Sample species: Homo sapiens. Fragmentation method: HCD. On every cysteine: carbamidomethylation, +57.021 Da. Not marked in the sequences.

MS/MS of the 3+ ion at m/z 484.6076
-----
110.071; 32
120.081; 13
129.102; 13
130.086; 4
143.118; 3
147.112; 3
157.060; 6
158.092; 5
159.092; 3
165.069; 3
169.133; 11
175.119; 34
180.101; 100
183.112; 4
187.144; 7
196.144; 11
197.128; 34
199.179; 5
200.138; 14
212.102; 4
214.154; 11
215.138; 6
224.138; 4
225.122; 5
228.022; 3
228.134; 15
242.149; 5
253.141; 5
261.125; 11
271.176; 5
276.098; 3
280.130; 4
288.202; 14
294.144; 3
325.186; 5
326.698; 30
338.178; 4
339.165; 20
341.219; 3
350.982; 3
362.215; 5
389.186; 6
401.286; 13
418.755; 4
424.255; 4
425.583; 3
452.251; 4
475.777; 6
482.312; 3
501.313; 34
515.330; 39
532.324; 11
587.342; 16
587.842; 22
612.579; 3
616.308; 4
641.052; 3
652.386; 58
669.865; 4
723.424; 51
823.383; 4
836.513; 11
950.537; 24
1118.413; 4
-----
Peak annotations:
- y1, 175.12
- y2, 288.20
- y3, 401.29
- y4, 515.33
- y5, 652.39
- y5^2, 326.70
- y6, 723.42
- y6^2, 362.22
- y7, 836.51
- y7^2, 418.76
- y8, 950.54
- y8^2, 475.78
- y9^2, 532.32
- y11^2, 669.87
- b2, 261.13
- b3, 389.19
- b5, 616.31
- y1-NH3, 158.09
- y2-NH3, 271.18
- y10-NH3^2, 587.84
- b2-CH4SO, 197.13
- b3-CH4SO, 325.19
- internal-LN-CO, 200.14
- internal-QL-CO, 214.15
- internal-LN, 228.13
- internal-QL, 242.15
- internal-M(ox)Q, 276.10
- internal-LNL, 341.22
- imm H, 110.07
Peptide matches:
1. LM(ox)QLNLAHNILR (almost certain)
Mods: oxidation on M2
Formula: C63H110N20O17S
Precursor mass error: -4.7 ppm
Bond coverage: 11 of 11
Observed mass: 1450.801 Da
Order not shown by the fragments: none